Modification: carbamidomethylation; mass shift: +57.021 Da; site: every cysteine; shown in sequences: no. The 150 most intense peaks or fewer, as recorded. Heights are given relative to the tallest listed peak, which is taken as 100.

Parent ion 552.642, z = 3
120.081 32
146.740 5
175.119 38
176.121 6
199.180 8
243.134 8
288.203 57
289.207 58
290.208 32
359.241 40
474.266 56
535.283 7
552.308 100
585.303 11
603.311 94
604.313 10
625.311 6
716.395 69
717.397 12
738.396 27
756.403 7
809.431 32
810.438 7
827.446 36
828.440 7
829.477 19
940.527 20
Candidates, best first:
* LLHGSFTALLEDALR	99%
Molecular formula: C75H122N20O22
Monoisotopic mass: 1654.9043 Da
Intensity explained: 73%
Backbone bonds with an ion: 8 of 14
Protein match: Multimerin-2 (Mmrn2, A6H6E2)
Species: Mus musculus
Residues whose order the peaks leave open: L1-T7
Marked peaks:
- 603.31: y5
- 716.40: y6
- 288.20: y2
- 474.27: y4
- 359.24: y3
- 175.12: y1
- 827.45: b8
- 120.08: immonium F
- 809.43: b8-H2O
- 738.40: b7-H2O
- 940.53: b9
- 829.48: y7
- 717.40: y6 isotope
- 585.30: y5-H2O
- 604.31: y5 isotope
- 199.18: a2
- 243.13: internal LE
- 756.40: b7
- 810.44: b8-H2O isotope
- 176.12: y1 isotope

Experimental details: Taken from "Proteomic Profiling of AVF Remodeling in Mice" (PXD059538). The sample is from Mus musculus. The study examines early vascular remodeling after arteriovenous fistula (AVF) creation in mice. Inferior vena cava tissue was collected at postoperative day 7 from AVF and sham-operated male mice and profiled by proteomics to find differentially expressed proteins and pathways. The digesting enzyme was trypsin. MS used: Q Exactive HF.